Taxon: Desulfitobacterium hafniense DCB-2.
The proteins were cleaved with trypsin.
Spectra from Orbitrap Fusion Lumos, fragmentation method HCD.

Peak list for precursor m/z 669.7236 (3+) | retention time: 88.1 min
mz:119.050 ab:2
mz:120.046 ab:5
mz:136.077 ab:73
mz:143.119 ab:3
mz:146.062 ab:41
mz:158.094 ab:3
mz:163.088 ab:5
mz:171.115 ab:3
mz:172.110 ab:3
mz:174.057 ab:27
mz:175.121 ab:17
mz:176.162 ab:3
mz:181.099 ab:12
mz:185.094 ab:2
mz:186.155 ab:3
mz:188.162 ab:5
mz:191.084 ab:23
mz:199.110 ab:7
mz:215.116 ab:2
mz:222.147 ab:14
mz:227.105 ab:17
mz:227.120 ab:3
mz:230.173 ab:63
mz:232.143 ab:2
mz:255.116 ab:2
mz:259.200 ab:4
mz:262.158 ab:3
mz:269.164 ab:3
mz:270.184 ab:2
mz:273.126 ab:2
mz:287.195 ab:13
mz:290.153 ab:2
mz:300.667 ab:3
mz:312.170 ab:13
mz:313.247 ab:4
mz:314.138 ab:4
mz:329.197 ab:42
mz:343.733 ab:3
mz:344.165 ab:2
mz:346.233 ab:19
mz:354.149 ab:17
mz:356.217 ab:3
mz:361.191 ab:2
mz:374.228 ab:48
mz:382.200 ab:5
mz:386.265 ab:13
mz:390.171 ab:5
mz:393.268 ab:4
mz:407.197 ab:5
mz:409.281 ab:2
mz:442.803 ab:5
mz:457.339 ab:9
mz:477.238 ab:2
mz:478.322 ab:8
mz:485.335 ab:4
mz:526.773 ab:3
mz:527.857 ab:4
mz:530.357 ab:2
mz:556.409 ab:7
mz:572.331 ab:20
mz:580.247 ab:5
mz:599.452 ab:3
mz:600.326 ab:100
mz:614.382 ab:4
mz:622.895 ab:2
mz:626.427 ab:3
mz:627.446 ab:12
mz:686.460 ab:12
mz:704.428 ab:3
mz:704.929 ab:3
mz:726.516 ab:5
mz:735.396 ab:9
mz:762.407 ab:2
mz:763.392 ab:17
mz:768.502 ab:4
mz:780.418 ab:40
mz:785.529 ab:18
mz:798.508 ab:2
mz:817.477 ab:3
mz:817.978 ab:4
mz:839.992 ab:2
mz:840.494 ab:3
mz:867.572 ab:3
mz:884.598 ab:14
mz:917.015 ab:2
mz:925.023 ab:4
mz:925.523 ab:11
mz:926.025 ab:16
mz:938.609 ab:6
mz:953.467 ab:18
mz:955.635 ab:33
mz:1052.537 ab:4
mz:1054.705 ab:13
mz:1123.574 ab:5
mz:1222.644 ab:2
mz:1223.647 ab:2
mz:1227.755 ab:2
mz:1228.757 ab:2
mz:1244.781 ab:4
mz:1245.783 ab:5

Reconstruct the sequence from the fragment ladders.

The precursor at m/z 669.7236, charge 3+, has a neutral mass of 2006.149 Da.

The y series goes from the C-terminus, and its starting value is water plus a proton (19.018):
y1 175.121: +156.103 = R
y2 232.143: +57.022 = G
y3 329.197: +97.054 = P
y4 686.460: +357.263 = K(+229.16)
y5 785.529: +99.069 = V
y6 884.598: +99.069 = V
y7 955.635: +71.037 = A
y8 1054.705: +99.070 = V
y9 1244.781: +190.076 = W(+3.99)
From the final y ion to the whole peptide (MH+): 762.38 = an unresolved gap

b ladder, starting at 1.007 for a proton, read from the N-terminus:
b1 287.195: +286.188 = G with the terminal +229.16
b2 374.228: +87.033 = S
b4 600.326: +226.098 = a gap that fits E + P (order open)
b5 763.392: +163.066 = Y
b6 953.467: +190.075 = W(+3.99)
b7 1052.537: +99.070 = V
b8 1123.574: +71.037 = A
b9 1222.644: +99.070 = V

So far the sequence reads (tmt)-GS(226.098 Da)YW(kyn)VAVVK(tmt)PGR, with masses in place of the unread parts.

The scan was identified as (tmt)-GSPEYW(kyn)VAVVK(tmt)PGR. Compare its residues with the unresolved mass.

PE accounts for the 226.098 gap (calc. 226.095).
The whole peptide comes to 2006.135 Da, against 2006.149 measured.

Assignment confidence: highly likely, 90%
Explained peaks: imm Y at 136.077; int VA-CO at 143.119; y1-NH3+ at 158.094; int VA at 171.115; y1+ at 175.121; int SP at 185.094; int PE-CO at 199.110; y2-NH3+ at 215.116; int PE at 227.105; whole tag at 230.173; y2+ at 232.143; a1+ at 259.200; int W(kyn)V-CO at 262.158; int VAV at 270.184; b1+ at 287.195; int W(kyn)V at 290.153; y3-NH3+ at 312.170; int SPE at 314.138; y3+ at 329.197; y4++ at 343.733; a2+ at 346.233; int YW(kyn) at 354.149; b2-H2O+ at 356.217; int W(kyn)VA at 361.191; b2+ at 374.228; int PEY at 390.171; y5++ at 393.268; y6++ at 442.803; int VK(tmt) at 457.339; y7++ at 478.322; y8++ at 527.857; int VVK(tmt) at 556.409; a4+ at 572.331; int PEYW(kyn) at 580.247; b4+ at 600.326; y9-NH3++ at 614.382; y9++ at 622.895; int AVVK(tmt) at 627.446; y4+ at 686.460; y10++ at 704.428; y10++ iso1 at 704.929; a5+ at 735.396; b5+ at 763.392; y5-NH3+ at 768.502; y5+ at 785.529; y12++ at 817.477; y12++ iso1 at 817.978; b11++ at 839.992; b11++ iso1 at 840.494; y6-NH3+ at 867.572; y6+ at 884.598; y7-NH3+ at 938.609; b6+ at 953.467; y7+ at 955.635; b7+ at 1052.537; y8+ at 1054.705; b8+ at 1123.574; b9+ at 1222.644; b9+ iso1 at 1223.647; y9-NH3+ at 1227.755; y9-NH3+ iso1 at 1228.757; y9+ at 1244.781; y9+ iso1 at 1245.783